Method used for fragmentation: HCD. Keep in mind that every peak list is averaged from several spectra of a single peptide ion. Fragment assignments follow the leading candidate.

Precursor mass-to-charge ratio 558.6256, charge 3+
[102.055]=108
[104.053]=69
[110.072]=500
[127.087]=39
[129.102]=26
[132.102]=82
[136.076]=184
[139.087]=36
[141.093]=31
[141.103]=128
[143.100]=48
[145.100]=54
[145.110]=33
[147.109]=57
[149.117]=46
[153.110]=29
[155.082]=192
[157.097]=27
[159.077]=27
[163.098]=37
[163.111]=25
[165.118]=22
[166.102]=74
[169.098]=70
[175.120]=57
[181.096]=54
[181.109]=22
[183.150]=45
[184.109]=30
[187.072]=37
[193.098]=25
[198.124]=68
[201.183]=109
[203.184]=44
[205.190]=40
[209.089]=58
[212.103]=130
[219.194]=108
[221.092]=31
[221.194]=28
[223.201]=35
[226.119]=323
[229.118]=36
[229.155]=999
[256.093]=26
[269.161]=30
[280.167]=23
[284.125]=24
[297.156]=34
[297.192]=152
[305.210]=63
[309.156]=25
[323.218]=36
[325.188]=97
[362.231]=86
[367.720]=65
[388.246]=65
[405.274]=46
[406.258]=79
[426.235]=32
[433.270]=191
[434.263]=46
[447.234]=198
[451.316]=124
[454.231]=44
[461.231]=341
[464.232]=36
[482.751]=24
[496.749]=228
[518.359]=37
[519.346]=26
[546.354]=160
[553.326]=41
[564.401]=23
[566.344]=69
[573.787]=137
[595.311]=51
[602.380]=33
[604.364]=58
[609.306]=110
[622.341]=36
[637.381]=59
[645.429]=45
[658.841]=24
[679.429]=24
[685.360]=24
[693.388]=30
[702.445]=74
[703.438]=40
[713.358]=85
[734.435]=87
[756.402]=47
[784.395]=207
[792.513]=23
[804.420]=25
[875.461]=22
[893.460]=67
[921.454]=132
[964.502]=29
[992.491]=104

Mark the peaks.
132.102 [y1], 229.155 [y2], 406.258 [b1], 553.326 [b2], 713.358 [b3], 784.395 [b4], 921.454 [b5], 461.231 [b5++], 992.491 [b6], 496.749 [b6++], 573.787 [b8++], 609.306 [b9++], 658.841 [b10++], 685.360 [a3], 756.402 [a4], 893.460 [a5], 964.502 [a6], 226.119 [internal APG], 297.156 [internal APGA], 325.188 [internal PGAV], 454.231 [internal PGAVE], 102.055 [imm E], 110.072 [imm H], 305.210 [intact tag]

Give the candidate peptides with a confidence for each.
[+304.2054]-TFC[+57.0215]AHAPGAVEPL
Probability correct: 99%

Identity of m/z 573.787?
The signal at m/z 573.787 corresponds to b8++, namely the first 8 residues (TFCAHAPG), charge 2+.